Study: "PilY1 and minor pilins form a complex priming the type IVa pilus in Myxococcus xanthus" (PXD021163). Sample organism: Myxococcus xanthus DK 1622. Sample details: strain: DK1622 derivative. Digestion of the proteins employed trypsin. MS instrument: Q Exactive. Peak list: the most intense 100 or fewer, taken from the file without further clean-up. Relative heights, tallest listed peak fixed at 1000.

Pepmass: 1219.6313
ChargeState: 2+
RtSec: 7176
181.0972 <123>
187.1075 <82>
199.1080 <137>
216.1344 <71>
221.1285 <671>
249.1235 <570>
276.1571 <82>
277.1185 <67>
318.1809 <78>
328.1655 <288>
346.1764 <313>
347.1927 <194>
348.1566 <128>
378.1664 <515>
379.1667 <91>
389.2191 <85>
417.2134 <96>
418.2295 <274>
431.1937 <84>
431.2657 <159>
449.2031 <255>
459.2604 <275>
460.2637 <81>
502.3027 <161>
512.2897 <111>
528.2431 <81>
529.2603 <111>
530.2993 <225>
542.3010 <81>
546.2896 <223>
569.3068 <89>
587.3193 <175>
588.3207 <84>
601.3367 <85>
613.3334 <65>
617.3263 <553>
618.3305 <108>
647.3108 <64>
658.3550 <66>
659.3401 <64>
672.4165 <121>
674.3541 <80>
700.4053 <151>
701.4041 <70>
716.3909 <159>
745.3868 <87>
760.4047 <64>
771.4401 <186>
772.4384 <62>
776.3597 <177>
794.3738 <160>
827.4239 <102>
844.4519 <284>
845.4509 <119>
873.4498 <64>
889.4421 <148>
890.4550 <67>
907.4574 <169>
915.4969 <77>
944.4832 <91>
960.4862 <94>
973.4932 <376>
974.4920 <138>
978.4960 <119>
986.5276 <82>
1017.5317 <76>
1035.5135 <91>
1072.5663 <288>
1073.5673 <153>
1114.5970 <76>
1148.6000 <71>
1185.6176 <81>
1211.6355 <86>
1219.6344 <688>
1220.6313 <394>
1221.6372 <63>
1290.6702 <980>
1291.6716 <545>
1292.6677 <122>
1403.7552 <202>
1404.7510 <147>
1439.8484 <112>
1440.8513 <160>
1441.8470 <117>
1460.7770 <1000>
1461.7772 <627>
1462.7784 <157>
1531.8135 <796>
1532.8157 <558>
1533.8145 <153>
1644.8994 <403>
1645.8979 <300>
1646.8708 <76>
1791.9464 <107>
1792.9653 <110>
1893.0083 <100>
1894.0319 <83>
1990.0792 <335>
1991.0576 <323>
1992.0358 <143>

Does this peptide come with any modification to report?
No.

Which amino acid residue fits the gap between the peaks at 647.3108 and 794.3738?
Here the gap is 147.0630, a match for phenylalanine (F) with its residue mass of 147.0684.

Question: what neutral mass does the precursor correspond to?
The calculation (m/z − 1.00728) × 2 returns 2437.248 Da.

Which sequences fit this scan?
TFEAPTFLAGIAFVEQVAQAAEK, 0.99

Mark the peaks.
- internal-PT-H2O, 181.0972
- internal-PT, 199.1080
- a2, 221.1285
- b2, 249.1235
- y2, 276.1571
- internal-FE, 277.1185
- internal-AFV, 318.1809
- internal-PTF-H2O, 328.1655
- internal-PTF, 346.1764
- y3, 347.1927
- internal-FEA, 348.1566
- b3, 378.1664
- b3 13C, 379.1667
- internal-FLAG, 389.2191
- internal-APTF, 417.2134
- y4, 418.2295
- b4-H2O, 431.1937
- internal-IAFV, 431.2657
- b4, 449.2031
- internal-PTFL, 459.2604
- internal-PTFL 13C, 460.2637
- b5-H2O, 528.2431
- y5-NH3, 529.2603
- internal-PTFLA, 530.2993
- y5, 546.2896
- internal-PTFLAG, 587.3193
- internal-PTFLAG 13C, 588.3207
- y6, 617.3263
- y6 13C, 618.3305
- b6, 647.3108
- y7, 716.3909
- b7-H2O, 776.3597
- b7, 794.3738
- y8-NH3, 827.4239
- y8, 844.4519
- y8 13C, 845.4509
- b8-H2O, 889.4421
- b8, 907.4574
- b9-H2O, 960.4862
- y9, 973.4932
- y9 13C, 974.4920
- b9, 978.4960
- y19-H2O^2, 986.5276
- b10, 1035.5135
- y10, 1072.5663
- y10 13C, 1073.5673
- b11, 1148.6000
- precursor^2, 1219.6344
- y12, 1290.6702
- y12 13C, 1291.6716
- y12 13C2, 1292.6677
- y13, 1403.7552
- y13 13C, 1404.7510
- y14, 1460.7770
- y14 13C, 1461.7772
- y14 13C2, 1462.7784
- y15, 1531.8135
- y15 13C, 1532.8157
- y15 13C2, 1533.8145
- y16, 1644.8994
- y16 13C, 1645.8979
- y19, 1990.0792